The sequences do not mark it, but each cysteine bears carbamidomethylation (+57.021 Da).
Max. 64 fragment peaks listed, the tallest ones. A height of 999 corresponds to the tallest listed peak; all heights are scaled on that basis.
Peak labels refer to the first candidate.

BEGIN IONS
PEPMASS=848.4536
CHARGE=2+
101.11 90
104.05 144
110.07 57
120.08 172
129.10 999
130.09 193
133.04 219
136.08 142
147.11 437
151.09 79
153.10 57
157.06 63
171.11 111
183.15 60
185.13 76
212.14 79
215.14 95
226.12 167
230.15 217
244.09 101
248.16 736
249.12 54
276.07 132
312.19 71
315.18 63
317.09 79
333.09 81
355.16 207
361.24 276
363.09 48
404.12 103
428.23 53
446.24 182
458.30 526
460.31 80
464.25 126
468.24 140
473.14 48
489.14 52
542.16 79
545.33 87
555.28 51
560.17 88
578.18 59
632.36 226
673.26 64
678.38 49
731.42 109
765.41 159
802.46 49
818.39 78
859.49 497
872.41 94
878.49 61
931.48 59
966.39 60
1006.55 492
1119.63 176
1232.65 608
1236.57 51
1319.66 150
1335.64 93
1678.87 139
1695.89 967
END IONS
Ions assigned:
147.11: y1
248.16: y2
361.24: y3
460.31: y4
678.38: y6
765.41: y7
878.49: y8
1319.66: y12
230.15: b2
818.39: b7
931.48: b8
1236.57: b11
1335.64: b12
129.10: y1-H2O
130.09: y1-NH3
212.14: b2-H2O
101.11: a1
1695.89: precursor
104.05: immonium M
120.08: immonium F
Top hit: KTFAP(+15.99)QEISSMVLTK - 0.80
Precursor neutral mass: 1694.893 Da

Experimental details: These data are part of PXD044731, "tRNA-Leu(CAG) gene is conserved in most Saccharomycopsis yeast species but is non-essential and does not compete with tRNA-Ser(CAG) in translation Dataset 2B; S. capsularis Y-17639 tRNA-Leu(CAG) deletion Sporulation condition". organism=Saccharomycopsis capsularis. Sample conditions: strain: NRRL Y-17639; genotype: tRNA-Leu(CAG) deletion; material: cells; treatment: sporulation condition; medium: YM agar; time: 24 days at 25 °C. Proteins were digested with trypsin. Instrument of acquisition: Q Exactive. Where isotope peaks gave a fragment's charge, it was converted to its singly charged m/z.